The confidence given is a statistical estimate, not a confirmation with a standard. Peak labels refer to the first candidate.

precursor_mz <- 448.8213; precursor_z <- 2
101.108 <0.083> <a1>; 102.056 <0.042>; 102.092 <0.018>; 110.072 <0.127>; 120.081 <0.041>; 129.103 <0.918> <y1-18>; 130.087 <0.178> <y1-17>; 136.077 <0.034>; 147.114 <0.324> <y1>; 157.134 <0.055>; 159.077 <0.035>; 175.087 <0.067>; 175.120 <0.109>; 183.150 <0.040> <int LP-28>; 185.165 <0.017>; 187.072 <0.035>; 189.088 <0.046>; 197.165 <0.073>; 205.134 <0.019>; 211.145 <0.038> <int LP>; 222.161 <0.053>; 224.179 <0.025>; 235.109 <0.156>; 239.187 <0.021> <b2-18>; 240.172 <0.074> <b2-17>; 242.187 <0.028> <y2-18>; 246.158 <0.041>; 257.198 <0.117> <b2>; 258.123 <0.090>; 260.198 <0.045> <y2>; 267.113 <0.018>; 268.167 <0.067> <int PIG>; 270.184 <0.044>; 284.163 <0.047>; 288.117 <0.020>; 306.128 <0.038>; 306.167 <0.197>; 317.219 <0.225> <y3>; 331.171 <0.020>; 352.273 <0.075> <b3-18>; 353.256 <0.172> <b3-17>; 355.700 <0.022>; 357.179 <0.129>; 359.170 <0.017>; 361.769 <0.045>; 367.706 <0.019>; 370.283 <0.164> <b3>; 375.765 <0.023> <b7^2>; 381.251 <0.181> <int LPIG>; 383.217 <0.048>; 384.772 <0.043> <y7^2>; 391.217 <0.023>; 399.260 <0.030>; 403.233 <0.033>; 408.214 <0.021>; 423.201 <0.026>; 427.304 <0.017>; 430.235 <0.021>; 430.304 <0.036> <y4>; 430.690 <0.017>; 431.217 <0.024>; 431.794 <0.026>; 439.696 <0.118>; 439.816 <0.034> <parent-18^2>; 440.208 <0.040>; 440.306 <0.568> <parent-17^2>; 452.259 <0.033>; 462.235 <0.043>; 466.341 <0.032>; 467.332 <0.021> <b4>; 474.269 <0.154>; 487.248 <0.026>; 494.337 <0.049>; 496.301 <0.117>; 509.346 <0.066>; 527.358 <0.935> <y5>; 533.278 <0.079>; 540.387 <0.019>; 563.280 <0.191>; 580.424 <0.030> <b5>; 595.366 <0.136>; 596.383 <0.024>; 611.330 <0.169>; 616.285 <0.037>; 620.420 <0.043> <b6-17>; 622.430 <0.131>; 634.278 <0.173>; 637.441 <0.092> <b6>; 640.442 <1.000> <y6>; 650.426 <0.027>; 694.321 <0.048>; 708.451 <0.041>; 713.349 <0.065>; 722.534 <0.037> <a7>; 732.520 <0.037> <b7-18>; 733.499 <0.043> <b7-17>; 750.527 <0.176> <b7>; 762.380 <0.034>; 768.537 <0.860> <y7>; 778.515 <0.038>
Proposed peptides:
- KKLPIGLK: 99%
Calculated monoisotopic mass: 895.6219 Da
Cleavages seen: 7 of 7
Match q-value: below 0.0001
From protein: Large ribosomal subunit protein uL5 (rpl5, Q6LXE0)
Location: 64-71
Species: Methanococcus maripaludis
Probable second peptide in the scan: TSIVIAHR, charge 2, m/z 448.77; its peaks: y1 175.12, b2 189.09, y3 383.22, y4 496.30, y5 595.37, y6 708.45

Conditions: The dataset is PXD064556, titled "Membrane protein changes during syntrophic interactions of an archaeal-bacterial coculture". Species listed for the study: Nitratidesulfovibrio vulgaris str. Hildenborough and Methanococcus maripaludis S2. Proteins were subjected to digestion with trypsin. MS/MS on Orbitrap Exploris 480, fragmentation by HCD.